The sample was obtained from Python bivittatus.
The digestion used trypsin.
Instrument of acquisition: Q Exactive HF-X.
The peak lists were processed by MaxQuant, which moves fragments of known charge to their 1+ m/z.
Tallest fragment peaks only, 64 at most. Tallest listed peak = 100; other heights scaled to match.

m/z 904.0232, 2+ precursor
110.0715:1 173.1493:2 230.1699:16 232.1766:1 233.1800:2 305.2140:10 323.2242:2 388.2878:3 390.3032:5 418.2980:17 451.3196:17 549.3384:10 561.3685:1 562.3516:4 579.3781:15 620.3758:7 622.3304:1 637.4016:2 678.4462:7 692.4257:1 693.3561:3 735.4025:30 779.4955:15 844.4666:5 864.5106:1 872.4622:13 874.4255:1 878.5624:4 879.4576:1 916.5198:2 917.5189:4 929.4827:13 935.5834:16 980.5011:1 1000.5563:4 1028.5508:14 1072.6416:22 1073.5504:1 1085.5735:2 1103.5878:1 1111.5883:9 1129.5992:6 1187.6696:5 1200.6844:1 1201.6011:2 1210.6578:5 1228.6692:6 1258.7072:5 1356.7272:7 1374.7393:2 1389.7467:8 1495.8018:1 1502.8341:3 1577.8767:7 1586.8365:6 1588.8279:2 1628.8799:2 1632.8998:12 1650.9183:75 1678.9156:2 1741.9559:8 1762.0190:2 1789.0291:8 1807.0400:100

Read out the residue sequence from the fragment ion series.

The precursor at m/z 904.0232, charge 2+, has a neutral mass of 1806.032 Da.

y ions: C-terminus first, starting mass water plus a proton (19.018):
y1 451.3196: +432.3018 = K(+304.21)
y2 579.3781: +128.0585 = Q
y3 678.4462: +99.0681 = V
y4 779.4955: +101.0493 = T
y5 878.5624: +99.0669 = V
y6 935.5834: +57.0210 = G
y7 1072.6416: +137.0582 = H
y8 1187.6696: +115.0280 = D
y9 1258.7072: +71.0376 = A
y10 1389.7467: +131.0395 = M
Going from the last y ion to the whole peptide (MH+): 417.29 = L/I with the terminal +304.21

The b ions, taken from the N-terminus, build up from a proton (1.007):
b1 418.2980: +417.2907 = L/I with the terminal +304.21
b2 549.3384: +131.0404 = M
b3 620.3758: +71.0374 = A
b4 735.4025: +115.0267 = D
b5 872.4622: +137.0597 = H
b6 929.4827: +57.0205 = G
b7 1028.5508: +99.0681 = V
b8 1129.5992: +101.0484 = T
b9 1228.6692: +99.0700 = V
b10 1356.7272: +128.0580 = Q
Gap from the last b ion to MH+ - H2O: 432.30 = K(+304.21)

The matched peptide is [+304.2071]-LMADHGVTVQK[+304.2071], calculated mass 1806.032 Da. The mass differences alone cannot distinguish L from I.

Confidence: confident
Fragment annotation: [(110.0715, "immonium H"), (305.2140, "whole tag"), (390.3032, "a1"), (418.2980, "b1"), (451.3196, "y1"), (549.3384, "b2"), (561.3685, "y2-H2O"), (562.3516, "y2-NH3"), (579.3781, "y2"), (620.3758, "b3"), (678.4462, "y3"), (735.4025, "b4"), (779.4955, "y4"), (844.4666, "a5"), (872.4622, "b5"), (878.5624, "y5"), (929.4827, "b6"), (935.5834, "y6"), (1000.5563, "a7"), (1028.5508, "b7"), (1072.6416, "y7"), (1111.5883, "b8-H2O"), (1129.5992, "b8"), (1187.6696, "y8"), (1210.6578, "b9-H2O"), (1228.6692, "b9"), (1258.7072, "y9"), (1356.7272, "b10"), (1389.7467, "y10"), (1807.0400, "precursor")]